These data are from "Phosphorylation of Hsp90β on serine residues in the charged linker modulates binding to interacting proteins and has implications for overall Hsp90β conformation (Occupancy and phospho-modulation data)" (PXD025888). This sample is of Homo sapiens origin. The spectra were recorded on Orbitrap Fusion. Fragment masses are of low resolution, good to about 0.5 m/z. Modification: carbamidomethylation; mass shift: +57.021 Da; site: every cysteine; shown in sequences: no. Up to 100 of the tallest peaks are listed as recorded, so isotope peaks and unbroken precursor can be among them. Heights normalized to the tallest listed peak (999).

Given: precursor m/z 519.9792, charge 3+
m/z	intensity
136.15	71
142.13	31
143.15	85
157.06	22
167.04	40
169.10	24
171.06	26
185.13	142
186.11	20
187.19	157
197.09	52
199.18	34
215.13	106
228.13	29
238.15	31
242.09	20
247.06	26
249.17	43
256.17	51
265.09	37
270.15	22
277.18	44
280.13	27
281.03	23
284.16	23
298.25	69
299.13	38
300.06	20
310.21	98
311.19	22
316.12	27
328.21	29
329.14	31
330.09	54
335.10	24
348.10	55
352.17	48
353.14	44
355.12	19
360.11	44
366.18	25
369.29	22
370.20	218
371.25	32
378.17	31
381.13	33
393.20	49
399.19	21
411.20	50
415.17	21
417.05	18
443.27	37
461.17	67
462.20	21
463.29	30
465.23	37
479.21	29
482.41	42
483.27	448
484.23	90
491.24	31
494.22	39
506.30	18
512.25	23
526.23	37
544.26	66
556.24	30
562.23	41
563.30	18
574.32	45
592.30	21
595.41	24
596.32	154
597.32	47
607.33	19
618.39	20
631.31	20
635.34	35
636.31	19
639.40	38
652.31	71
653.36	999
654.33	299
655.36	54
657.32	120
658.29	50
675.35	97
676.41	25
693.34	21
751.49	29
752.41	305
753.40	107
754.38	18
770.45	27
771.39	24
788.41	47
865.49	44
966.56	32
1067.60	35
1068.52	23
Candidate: LTIYTTLVGLLNAR(+10.01)
Confidence in the match: very high, 99%
Not ruled out: none found
Mods: a heavy SILAC label on R14 | Elemental formula: C65[13C]6H122N14[15N]4O20 | Calculated mass: 1556.9165 Da | Mass error: -0.5 ppm | Matched intensity: 62% | Protein's organism: Homo sapiens | Residues the ladder does not order: L1-T2
Fragment assignments:
- immonium Y, 136.15
- y1, 185.13
- a2, 187.19
- b2-H2O, 197.09
- b2, 215.13
- y2-H2O, 238.15
- y2, 256.17
- b3-H2O, 310.21
- b3, 328.21
- y3-H2O, 352.17
- y3, 370.20
- y3 M+1, 371.25
- y4-H2O, 465.23
- y4, 483.27
- y4 M+1, 484.23
- b4, 491.24
- b5-H2O, 574.32
- b5, 592.30
- y5, 596.32
- y5 M+1, 597.32
- y6-H2O, 635.34
- y6, 653.36
- y6 M+1, 654.33
- b6-H2O, 675.35
- b6-H2O M+1, 676.41
- b6, 693.34
- y7, 752.41
- y7 M+1, 753.40
- y8, 865.49
- y9, 966.56
- y10, 1067.60
- y10 M+1, 1068.52